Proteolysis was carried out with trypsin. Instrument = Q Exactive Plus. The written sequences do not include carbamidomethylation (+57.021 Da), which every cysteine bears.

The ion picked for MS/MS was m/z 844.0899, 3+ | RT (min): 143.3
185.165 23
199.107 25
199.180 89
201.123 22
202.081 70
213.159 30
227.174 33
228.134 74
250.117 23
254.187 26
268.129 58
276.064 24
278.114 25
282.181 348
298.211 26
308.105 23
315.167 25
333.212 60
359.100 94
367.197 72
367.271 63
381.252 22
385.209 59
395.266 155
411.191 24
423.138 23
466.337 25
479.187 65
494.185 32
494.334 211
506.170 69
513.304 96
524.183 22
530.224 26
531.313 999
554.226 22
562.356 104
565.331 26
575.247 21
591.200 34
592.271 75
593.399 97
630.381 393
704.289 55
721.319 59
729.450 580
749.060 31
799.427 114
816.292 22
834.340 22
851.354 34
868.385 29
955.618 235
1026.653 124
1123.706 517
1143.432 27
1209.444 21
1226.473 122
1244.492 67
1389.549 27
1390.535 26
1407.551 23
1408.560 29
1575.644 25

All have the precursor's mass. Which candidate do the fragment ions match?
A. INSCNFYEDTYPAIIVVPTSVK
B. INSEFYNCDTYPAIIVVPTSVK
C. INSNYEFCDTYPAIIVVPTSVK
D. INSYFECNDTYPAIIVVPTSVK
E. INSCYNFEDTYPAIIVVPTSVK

Choice C, INSNYEFCDTYPAIIVVPTSVK.

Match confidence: 0.99
Fragment ions:
| m/z | ion |
|---|---|
| 333.212 | y3 |
| 531.313 | y5 |
| 630.381 | y6 |
| 729.450 | y7 |
| 955.618 | y9 |
| 1026.653 | y10 |
| 1123.706 | y11 |
| 562.356 | y11^2 |
| 228.134 | b2 |
| 315.167 | b3 |
| 592.271 | b5 |
| 721.319 | b6 |
| 868.385 | b7 |
| 1143.432 | b9 |
| 1244.492 | b10 |
| 1407.551 | b11 |
| 1575.644 | b13 |
| 513.304 | y5-18 |
| 575.247 | b5-17 |
| 704.289 | b6-17 |
| 851.354 | b7-17 |
| 1226.473 | b10-18 |
| 1389.549 | b11-18 |
| 1390.535 | b11-17 |
| 185.165 | int IV-28 |
| 199.107 | int PT |
| 199.180 | int II-28 |
| 202.081 | int NS |
| 213.159 | int IV |
| 227.174 | int II |
| 250.117 | int NY-28 |
| 276.064 | int CD |
| 278.114 | int NY |
| 282.181 | int PAI |
| 298.211 | int AII |
| 308.105 | int FC |
| 385.209 | int VPTS |
| 395.266 | int PAII |
| 479.187 | int NSNY |
| 494.185 | int SNYE |
| 494.334 | int PAIIV |
| 524.183 | int FCDT |
| 554.226 | int NYEF |
| 593.399 | int PAIIVV |
| 1408.560 | b11 iso1 |